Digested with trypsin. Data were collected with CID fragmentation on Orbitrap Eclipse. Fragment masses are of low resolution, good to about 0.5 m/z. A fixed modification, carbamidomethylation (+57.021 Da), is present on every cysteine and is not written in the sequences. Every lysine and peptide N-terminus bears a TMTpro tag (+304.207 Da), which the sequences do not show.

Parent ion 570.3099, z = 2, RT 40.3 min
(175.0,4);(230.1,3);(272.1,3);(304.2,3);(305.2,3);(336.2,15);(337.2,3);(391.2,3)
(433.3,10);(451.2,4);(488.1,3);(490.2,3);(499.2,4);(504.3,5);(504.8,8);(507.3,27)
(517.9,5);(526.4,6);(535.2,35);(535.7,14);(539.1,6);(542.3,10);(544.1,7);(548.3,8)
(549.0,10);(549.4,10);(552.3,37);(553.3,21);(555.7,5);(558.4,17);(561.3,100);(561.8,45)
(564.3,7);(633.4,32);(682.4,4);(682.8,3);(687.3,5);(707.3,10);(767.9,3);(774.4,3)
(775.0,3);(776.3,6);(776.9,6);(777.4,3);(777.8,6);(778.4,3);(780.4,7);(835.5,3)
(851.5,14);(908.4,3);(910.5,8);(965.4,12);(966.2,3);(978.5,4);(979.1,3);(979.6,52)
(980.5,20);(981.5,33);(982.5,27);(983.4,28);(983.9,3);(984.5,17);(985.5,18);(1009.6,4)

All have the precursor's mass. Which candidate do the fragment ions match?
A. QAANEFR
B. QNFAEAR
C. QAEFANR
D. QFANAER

C: QAEFANR.

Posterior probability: 99%
Marked peaks: y1 at 175.0, y2-17 at 272.1, b1 at 433.3, y4-17 at 490.2, b2 at 504.3, y4 at 507.3, precursor-18(2+) at 561.3, b3 at 633.4, y6 at 707.3, b4 at 780.4, b5 at 851.5, b6 at 965.4